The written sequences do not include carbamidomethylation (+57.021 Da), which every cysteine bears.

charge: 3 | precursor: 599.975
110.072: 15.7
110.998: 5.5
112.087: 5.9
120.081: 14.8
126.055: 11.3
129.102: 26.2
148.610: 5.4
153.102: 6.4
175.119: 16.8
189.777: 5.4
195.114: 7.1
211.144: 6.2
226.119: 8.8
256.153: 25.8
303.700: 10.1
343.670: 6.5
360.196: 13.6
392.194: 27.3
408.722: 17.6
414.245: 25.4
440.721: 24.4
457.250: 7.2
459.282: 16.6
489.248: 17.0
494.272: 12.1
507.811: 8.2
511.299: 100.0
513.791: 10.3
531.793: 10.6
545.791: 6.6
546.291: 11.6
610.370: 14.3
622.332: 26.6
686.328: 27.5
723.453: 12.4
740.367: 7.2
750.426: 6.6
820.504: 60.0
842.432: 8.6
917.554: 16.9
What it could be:
#1 (ac)-M(ox)RKET(ph)PPPLVPPAAR [confident]
PTMs: acetylation on the N-terminus, oxidation on M1 and phosphorylation on T5
Formula: C76H129N22O24PS
Share of listed intensity explained: 66%
Source protein: Methylosome protein WDR77 (WDR77, Q9BQA1)
Location: 1-15
Peak identities:
110.072: 15.7 <?>
110.998: 5.5 <?>
112.087: 5.9 <Imm-R-NH3>
120.081: 14.8 <?>
126.055: 11.3 <?>
129.102: 26.2 <?>
148.610: 5.4 <?>
153.102: 6.4 <?>
175.119: 16.8 <y1>
189.777: 5.4 <?>
195.114: 7.1 <internal-PP>
211.144: 6.2 <internal-PL>
226.119: 8.8 <?>
256.153: 25.8 <y5^2>
303.700: 10.1 <?>
343.670: 6.5 <b5-H3PO4^2>
360.196: 13.6 <?>
392.194: 27.3 <b6-H3PO4^2>
408.722: 17.6 <?>
414.245: 25.4 <y4>
440.721: 24.4 <b7-H3PO4^2>
457.250: 7.2 <?>
459.282: 16.6 <y9^2>
489.248: 17.0 <b8-H3PO4^2>
494.272: 12.1 <y5-NH3>
507.811: 8.2 <y10^2>
511.299: 100.0 <y5>
513.791: 10.3 <?>
531.793: 10.6 <?>
545.791: 6.6 <b9-H3PO4^2>
546.291: 11.6 <?>
610.370: 14.3 <y6>
622.332: 26.6 <?>
686.328: 27.5 <b5-H3PO4>
723.453: 12.4 <y7>
740.367: 7.2 <?>
750.426: 6.6 <?>
820.504: 60.0 <y8>
842.432: 8.6 <?>
917.554: 16.9 <y9>

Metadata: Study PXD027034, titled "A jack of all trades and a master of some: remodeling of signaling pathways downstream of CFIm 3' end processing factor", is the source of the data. Sample source (organism): Homo sapiens. Experimental condition: material: cultured cells (cell line). Recorded on Q Exactive HF.